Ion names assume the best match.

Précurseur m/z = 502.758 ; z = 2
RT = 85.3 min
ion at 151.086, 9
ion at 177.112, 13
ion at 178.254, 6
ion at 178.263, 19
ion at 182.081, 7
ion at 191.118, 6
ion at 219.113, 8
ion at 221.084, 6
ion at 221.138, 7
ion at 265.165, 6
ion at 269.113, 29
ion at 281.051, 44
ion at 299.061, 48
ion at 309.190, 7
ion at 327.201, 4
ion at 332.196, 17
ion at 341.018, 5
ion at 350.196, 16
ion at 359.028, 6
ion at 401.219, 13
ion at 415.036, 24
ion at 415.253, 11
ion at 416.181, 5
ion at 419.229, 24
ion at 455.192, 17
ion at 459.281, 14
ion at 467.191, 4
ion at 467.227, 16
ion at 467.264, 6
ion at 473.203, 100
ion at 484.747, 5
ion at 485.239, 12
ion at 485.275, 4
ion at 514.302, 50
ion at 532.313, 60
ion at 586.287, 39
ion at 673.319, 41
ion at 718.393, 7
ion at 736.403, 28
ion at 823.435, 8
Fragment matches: y1 182.081, y2 269.113, y3 416.181, y4 473.203, y5 586.287, y6 673.319, b2 219.113, b3 332.196, b4 419.229, b5 532.313, b7 736.403, b8 823.435, y4-H2O 455.192, b4-H2O 401.219, b5-H2O 514.302, b7-H2O 718.393, a2 191.118
Rank 1: AFISIGFSY
Estimated confidence: very high, 99%
Other candidates: none
Modified residues: none
Intensity explained: 61%
Cleavages seen: 7 of 8
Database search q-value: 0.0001
Observed mass: 1003.501 Da
Order not shown by the fragments: A1-F2

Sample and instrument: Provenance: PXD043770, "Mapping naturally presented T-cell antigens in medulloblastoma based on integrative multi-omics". Sample from Homo sapiens. Conditions of this sample: material: brain tumor tissue; clinical group: medulloblastoma; extract: HLA class I immunoprecipitation (W6/32). Prep note: protease digestion skipped. The mass spectrometer used was Orbitrap Fusion Lumos, with CID as the fragmentation method.